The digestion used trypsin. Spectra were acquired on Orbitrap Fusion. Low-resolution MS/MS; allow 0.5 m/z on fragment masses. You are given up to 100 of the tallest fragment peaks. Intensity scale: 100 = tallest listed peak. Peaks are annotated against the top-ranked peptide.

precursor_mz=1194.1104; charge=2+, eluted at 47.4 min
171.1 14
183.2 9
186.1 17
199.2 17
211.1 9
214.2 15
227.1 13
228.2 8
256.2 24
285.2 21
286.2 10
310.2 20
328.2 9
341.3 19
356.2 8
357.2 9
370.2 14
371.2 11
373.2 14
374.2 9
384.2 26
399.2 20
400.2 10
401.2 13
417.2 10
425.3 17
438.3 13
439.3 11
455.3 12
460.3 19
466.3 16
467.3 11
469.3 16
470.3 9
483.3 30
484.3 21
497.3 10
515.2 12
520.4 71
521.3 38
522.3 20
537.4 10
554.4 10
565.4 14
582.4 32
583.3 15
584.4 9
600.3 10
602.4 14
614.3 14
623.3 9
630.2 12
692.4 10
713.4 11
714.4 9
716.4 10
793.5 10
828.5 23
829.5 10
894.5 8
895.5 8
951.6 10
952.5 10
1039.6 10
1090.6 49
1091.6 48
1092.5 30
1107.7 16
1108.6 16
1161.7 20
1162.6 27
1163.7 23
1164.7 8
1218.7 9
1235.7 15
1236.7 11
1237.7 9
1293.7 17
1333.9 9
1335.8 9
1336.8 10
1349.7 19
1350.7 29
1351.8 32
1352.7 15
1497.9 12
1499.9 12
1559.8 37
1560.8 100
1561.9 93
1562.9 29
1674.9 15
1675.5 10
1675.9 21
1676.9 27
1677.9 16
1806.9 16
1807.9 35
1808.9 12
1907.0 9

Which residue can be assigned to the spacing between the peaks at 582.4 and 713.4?
The gap amounts to 131.0; the matching residue is methionine (M) at residue mass 131.0.

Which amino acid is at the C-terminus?
That is lysine (K).

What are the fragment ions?
y(3) +PEK (373.2); y(4) +S (460.3); y(6) +TM (692.4); y(7) +T (793.5); y(8) +T (894.5); y(10) +PV (1090.6); y(11) +A (1161.7); y(13) +GM (1349.7); y(15) +PL (1559.8); y(16) +D (1674.9); b(2) +VV (199.2); b(3) +G (256.2); b(5) +IN (483.3); b(6) +V (582.4); b(7) +M (713.4); b(8) +D (828.5); y(3)-17 (356.2); b(5)-17 (466.3); b(6)-17 (565.4); a(2) (171.1); a(4) (341.3); a(5) (455.3); a(6) (554.4); b(6) isotope (583.3); b(8) isotope (829.5)

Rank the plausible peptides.
VVGINVMDPLGMAPVTTTMSPEK - 99%